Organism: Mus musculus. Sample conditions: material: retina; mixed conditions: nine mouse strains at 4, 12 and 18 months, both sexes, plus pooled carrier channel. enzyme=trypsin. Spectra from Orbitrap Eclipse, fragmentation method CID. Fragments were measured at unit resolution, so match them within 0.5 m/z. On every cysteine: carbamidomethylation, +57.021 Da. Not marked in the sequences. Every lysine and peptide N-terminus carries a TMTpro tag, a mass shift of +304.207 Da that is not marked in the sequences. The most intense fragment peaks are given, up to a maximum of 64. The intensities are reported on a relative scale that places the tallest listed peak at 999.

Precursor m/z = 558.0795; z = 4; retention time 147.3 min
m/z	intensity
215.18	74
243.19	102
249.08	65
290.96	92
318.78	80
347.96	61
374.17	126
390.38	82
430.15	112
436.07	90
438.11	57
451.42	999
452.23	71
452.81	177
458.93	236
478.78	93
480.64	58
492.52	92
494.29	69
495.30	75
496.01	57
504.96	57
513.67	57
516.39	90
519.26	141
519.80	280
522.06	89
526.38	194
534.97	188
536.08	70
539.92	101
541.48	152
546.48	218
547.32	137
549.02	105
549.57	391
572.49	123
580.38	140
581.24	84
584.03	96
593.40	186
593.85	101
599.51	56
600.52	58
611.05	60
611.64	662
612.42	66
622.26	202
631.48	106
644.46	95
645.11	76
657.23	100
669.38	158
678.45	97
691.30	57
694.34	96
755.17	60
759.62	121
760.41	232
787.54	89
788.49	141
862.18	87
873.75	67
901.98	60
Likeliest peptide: LEQLQAVLSSYLEK (firm)
Modified residues: only the fixed ones; Share of listed intensity explained: 25%; Backbone bonds with an ion: 6 of 13; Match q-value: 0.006; From protein: WD repeat-containing protein 18 (Wdr18, Q4VBE8); Position in protein: 376-389; Taxon: Mus musculus
Annotated peaks: 451.42 [y1+], 622.26 [y8++], 534.97 [b7-H2O++], 519.26 [a2+], 788.49 [b4+], 580.38 [y2+], 572.49 [y7++], 390.38 [a1+], 452.23 [y1+ isotope], 600.52 [b8++]